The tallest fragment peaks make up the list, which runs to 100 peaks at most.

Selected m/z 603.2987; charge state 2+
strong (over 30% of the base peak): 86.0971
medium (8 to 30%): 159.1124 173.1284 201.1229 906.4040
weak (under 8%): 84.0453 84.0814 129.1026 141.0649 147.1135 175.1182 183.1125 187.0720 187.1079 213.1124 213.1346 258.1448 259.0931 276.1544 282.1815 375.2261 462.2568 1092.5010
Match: ISVGEEESVEK (0.99)
Explained intensity: 90% | Cleavages seen: 7 of 10 | Measured neutral mass: 1204.583 Da | Order taken from the database: G4-E7
Assignments: 86.0971 (immonium L/I) | 201.1229 (b(2)+) | 159.1124 (internal SV-CO) | 173.1284 (a(2)+) | 906.4040 (y(8)+) | 258.1448 (y(2)-H2O+) | 129.1026 (y(1)-H2O+) | 147.1135 (y(1)+) | 276.1544 (y(2)+) | 187.0720 (internal GE) | 187.1079 (internal SV) | 84.0814 (immonium K-NH3) | 375.2261 (y(3)+) | 282.1815 (b(3)-H2O+) | 259.0931 (internal EE) | 1092.5010 (y(10)+) | 84.0453 (immonium E-H2O) | 462.2568 (y(4)+) | 183.1125 (b(2)-H2O+)

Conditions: The biological material was derived from Microbacterium sp. LEw-1055. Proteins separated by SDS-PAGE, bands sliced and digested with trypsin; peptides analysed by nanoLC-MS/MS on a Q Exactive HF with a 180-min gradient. The sample: strain: Viu22. Digestion was done with trypsin. The instrument was Q Exactive HF.